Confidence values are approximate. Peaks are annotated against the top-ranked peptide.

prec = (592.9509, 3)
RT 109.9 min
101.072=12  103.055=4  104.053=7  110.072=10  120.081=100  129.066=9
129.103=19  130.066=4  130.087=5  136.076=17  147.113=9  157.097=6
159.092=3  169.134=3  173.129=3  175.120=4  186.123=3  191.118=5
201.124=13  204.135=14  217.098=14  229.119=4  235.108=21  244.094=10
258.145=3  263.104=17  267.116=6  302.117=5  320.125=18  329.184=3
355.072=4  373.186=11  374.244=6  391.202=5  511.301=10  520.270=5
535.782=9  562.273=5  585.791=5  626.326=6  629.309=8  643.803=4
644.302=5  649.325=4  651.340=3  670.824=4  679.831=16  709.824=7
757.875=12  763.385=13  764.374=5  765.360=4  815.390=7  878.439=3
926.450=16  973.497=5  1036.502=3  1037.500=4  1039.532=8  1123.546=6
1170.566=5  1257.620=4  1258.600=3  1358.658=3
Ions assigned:
104.053  imm. M
110.072  imm. H
120.081  imm. F
129.103  y(1)-H2O
130.087  y(1)-NH3
136.076  imm. Y
147.113  y(1)
157.097  int GV
173.129  int VT-CO
186.123  y(2)-H2O
201.124  int VT
204.135  y(2)
235.108  a(2)
258.145  int GVT
263.104  b(2)
302.117  b(3)-H2O
320.125  b(3)
373.186  y(7)-H2O++
374.244  y(4)
511.301  y(5)
520.270  y(9)++
585.791  y(10)++
626.326  y(6)
629.309  y(11)++
670.824  y(12)-H2O++
679.831  y(12)++
757.875  y(14)++
763.385  y(7)
815.390  y(15)++
926.450  y(8)
1039.532  y(9)
1170.566  y(10)
1257.620  y(11)
1358.658  y(12)
Best hit: FDGVTSMLYHDHGIGK
Conf.: firm
Explained intensity: 72%; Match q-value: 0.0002; From protein: 1,4-alpha-glucan branching enzyme (GBE1, A0A8V0XZG0); Position in protein: 342-357; Precursor neutral mass: 1775.831 Da; Order not shown by the fragments: G13-I14

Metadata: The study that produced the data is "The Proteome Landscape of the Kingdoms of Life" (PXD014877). Automated in-StageTip (PreOmics iST) lysis, reduction and alkylation at 95 °C, trypsin/LysC digestion; eukaryotic peptides fractionated into 8 high-pH reversed-phase fractions; nanoLC on uPAC micropillar columns, label-free DDA on Q Exactive HF-X. Sample conditions: organism: Gallus gallus; fraction: high-pH fraction 7. Digestion was done with trypsin. Tandem mass spectra were obtained by HCD.